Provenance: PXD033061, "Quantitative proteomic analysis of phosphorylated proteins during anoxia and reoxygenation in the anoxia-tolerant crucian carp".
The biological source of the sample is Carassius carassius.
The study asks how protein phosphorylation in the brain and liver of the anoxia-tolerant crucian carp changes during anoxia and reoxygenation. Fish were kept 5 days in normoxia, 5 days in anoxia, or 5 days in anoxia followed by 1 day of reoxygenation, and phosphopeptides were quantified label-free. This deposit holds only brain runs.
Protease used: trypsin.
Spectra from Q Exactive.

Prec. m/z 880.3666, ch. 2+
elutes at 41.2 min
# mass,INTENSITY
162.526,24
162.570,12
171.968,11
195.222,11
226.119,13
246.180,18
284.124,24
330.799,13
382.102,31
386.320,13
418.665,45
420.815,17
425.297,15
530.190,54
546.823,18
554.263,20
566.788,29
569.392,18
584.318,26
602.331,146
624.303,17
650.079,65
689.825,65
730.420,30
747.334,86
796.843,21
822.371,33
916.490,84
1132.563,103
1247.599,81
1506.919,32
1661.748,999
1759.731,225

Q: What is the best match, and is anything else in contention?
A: S[Phospho]VDMDSEGEKPQMVK
Confidence: 99%

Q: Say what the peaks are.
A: 246.18 -> y2 | 284.12 -> b3-H3PO4 | 382.10 -> b3 | 530.19 -> b5-H3PO4 | 566.79 -> y10(2+) | 602.33 -> y5 | 624.30 -> y11(2+) | 689.83 -> y12(2+) | 730.42 -> y6 | 747.33 -> y13(2+) | 916.49 -> y8 | 1132.56 -> y10 | 1247.60 -> y11 | 1759.73 -> precursor

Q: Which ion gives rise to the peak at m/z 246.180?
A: That peak, m/z 246.180, is y2: the last 2 residues (VK), charge 1+.

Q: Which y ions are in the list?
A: y2, y5, y6, y8, y10, y11, y12 and y13.